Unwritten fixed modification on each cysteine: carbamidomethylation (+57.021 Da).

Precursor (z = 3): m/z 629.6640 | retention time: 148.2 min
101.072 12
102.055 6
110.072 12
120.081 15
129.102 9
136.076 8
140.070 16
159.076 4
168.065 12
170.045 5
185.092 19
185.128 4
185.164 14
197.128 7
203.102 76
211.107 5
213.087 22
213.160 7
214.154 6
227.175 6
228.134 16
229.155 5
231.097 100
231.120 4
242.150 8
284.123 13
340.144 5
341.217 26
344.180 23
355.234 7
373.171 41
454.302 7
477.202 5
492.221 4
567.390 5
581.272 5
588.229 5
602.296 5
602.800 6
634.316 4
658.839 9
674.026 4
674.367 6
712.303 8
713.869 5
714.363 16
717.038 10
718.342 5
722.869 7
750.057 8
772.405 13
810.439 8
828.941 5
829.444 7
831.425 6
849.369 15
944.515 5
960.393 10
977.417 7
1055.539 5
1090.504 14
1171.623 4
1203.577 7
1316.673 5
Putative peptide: TEIVQLLLQHMAHPDAA, probability 0.99
Modified residues: none
Chemical formula: C83H135N23O25S
Theoretical neutral mass: 1885.9720 Da
Precursor mass error: -1.0 ppm
Explained intensity: 75%
Source protein: Ankyrin-2 (ANK2, Q01484)
Neutral mass: 1885.970 Da
Peptide ends: one end was not made by the enzyme
Peaks accounted for: b2 = 231.097 | a2 = 203.102 | y4 = 373.171 | int IVQ = 341.217 | b3 = 344.180 | b2-H2O = 213.087 | y13-NH3(2+) = 714.363 | int VQ = 228.134 | y8 = 849.369 | y10 = 1090.504 | int IV-CO = 185.164 | y14(2+) = 772.405 | int PDA = 284.123 | imm. H = 110.072 | imm. Q = 101.072 | y9-NH3 = 960.393 | y12(2+) = 658.839 | int QL = 242.150 | y7 = 712.303 | y9 = 977.417 | int IVQL = 454.302 | y11 = 1203.577 | y15(2+) iso1 = 829.444 | int QLL = 355.234 | y13(2+) = 722.869 | int IV = 213.160 | int QL-CO = 214.154 | y11(2+) iso1 = 602.800 | imm. E = 102.055 | int LL = 227.175 | int HMAH = 477.202 | y12 = 1316.673 | y11(2+) = 602.296 | y15(2+) = 828.941 | int HMA = 340.144 | y13-H2O(2+) = 713.869 | y6 = 581.272 | y5-H2O = 492.221

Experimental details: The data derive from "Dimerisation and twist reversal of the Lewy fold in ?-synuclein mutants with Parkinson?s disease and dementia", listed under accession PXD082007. Sample: Homo sapiens. Sample details: material: brain; extract: sarkosyl-insoluble fraction; method: label-free LC-MS/MS, Q Exactive Plus. The digesting enzyme was trypsin. The fragments were produced by HCD.